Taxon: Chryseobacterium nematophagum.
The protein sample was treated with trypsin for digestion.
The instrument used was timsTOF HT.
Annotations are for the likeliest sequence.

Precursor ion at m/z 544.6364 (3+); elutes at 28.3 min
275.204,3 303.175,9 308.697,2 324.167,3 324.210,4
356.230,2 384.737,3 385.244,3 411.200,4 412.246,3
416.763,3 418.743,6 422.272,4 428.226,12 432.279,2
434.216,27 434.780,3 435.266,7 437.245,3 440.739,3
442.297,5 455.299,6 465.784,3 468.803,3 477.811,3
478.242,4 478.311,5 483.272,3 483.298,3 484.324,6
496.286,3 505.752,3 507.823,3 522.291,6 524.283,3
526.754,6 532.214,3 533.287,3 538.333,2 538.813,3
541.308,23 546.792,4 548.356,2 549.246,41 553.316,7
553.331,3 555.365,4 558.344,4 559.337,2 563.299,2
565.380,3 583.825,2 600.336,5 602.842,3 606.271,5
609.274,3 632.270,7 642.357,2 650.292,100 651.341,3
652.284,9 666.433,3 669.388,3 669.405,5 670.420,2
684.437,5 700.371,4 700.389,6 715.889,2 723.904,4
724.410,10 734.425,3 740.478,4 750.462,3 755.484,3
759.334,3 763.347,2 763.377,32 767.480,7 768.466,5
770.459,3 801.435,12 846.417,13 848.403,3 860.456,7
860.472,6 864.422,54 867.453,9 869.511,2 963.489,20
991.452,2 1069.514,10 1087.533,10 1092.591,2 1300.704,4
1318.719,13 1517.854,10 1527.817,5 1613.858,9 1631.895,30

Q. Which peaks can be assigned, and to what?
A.
650.292	y6
864.422	y8
549.246	y5
763.377	y7
1631.895	prec
434.216	y4
541.308	b5
963.489	y9
1318.719	y12
846.417	y8-H2O
428.226	b4
1517.854	y14
303.175	y3
435.266	b8(2+)
632.270	y6-H2O
484.324	internal-KNIK
455.299	internal-NIKV
768.466	b7
669.405	b6
411.200	b4-NH3
1300.704	y12-H2O
723.904	y13(2+)
740.478	a7
602.842	y11(2+)
532.214	y5-NH3
524.283	b5-NH3
750.462	b7-H2O
384.737	b7(2+)
483.298	b9-NH3(2+)
651.341	y12-NH3(2+)
869.511	b8
356.230	internal-KNI

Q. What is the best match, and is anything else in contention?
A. NAKNIKVTITDMAGR - high, 99%

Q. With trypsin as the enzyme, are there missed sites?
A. 2 found, after K3 and K6.

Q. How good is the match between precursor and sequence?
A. The calculated m/z comes out at 544.6348, for an error of +3.0 ppm.